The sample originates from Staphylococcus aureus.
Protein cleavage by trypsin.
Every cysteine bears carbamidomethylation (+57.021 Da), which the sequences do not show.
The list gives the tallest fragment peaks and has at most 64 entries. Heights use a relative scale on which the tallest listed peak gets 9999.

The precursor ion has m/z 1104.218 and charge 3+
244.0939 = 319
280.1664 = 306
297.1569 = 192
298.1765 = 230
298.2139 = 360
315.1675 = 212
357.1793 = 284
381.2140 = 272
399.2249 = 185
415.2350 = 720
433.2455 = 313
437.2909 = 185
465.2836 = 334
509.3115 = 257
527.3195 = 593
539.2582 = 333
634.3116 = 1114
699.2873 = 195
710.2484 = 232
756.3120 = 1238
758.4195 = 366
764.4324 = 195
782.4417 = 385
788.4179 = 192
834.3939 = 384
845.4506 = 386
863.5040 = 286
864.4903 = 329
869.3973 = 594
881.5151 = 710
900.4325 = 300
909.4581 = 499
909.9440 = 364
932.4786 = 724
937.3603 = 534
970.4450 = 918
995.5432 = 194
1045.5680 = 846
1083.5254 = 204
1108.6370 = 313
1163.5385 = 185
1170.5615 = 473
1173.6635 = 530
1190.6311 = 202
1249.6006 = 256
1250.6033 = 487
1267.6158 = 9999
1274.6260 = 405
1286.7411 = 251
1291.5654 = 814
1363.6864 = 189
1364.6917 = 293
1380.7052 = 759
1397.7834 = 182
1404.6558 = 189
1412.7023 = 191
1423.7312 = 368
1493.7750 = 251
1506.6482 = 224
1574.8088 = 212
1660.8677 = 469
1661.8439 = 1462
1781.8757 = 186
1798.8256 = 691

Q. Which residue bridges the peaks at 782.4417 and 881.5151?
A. The difference is 99.0734, which corresponds to valine (V), residue mass 99.0684.

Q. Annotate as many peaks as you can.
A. {"y5+": 539.2582, "y6+ +C": 699.2873, "y7+ +G": 756.3120, "y8+ +L": 869.3973, "y9+ +T": 970.4450, "y10+ +L": 1083.5254, "y11+ +S": 1170.5615, "y12+ +P": 1267.6158, "y12++": 634.3116, "y13+ +I": 1380.7052, "y14+ +L": 1493.7750, "b5+": 527.3195, "b8+ +PSA": 782.4417, "b9+ +V": 881.5151, "b11+ +GG": 995.5432, "b12+ +I": 1108.6370, "b16+": 1574.8088, "y12-H2O+": 1249.6006, "y12-NH3+": 1250.6033, "y13-NH3+": 1363.6864, "b5-H2O+": 509.3115, "b8-H2O+": 764.4324, "b9-H2O+": 863.5040, "b9-NH3+": 864.4903, "int(NE)": 244.0939, "int(IPS-H2O)": 280.1664, "int(VNT-H2O)": 297.1569, "int(IPS)": 298.1765, "int(VNT)": 315.1675, "int(NEL)": 357.1793, "int(PSLT)": 399.2249, "y13-NH3+ M+1": 1364.6917}

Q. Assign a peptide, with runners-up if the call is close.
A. {"VLVNTPSAVGGIGDMYNELIPSLTLGCGSYGR": "very high, 99%"}

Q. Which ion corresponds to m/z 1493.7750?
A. m/z 1493.7750 is due to y14+, that is, the last 14 residues (LIPSLTLGCGSYGR), charge 1+.

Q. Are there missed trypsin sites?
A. Missed sites: 0.

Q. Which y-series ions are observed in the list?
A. y5, y6, y7, y8, y9, y10, y11, y12, y13 and y14.